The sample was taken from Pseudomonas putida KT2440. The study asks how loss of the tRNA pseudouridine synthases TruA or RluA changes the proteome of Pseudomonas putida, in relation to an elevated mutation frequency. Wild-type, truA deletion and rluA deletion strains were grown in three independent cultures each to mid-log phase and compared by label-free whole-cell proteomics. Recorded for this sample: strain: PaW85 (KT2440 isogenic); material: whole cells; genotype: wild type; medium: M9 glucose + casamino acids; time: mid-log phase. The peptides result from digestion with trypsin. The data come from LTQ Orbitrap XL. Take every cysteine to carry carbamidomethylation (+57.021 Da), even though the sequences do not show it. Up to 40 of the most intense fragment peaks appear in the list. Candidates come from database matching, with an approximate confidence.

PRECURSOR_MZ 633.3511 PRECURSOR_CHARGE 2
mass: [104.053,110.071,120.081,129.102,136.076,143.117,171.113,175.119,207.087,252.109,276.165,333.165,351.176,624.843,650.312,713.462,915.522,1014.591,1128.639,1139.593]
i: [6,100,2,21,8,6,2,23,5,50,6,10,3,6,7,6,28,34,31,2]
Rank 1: HNVSDLAGIALR
Match probability: 90%
Mods: none
Calculated mass: 1264.6888 Da
Precursor mass error: -0.9 ppm
Share of listed intensity explained: 84%
From protein: L-lactate dehydrogenase (lldD, Q88DT3)
Residues: 37-48
Organism: Pseudomonas putida
Residues the ladder does not order: S4-D5, L6-L11
Fragment assignments: y1 at 175.12; y7 at 713.46; y9 at 915.52; y10 at 1014.59; y11 at 1128.64; b2 at 252.11; b3 at 351.18; b3-H2O at 333.17; precursor-NH3^2+ at 624.84; internal GI-CO at 143.12; internal GI at 171.11; imm(H) at 110.07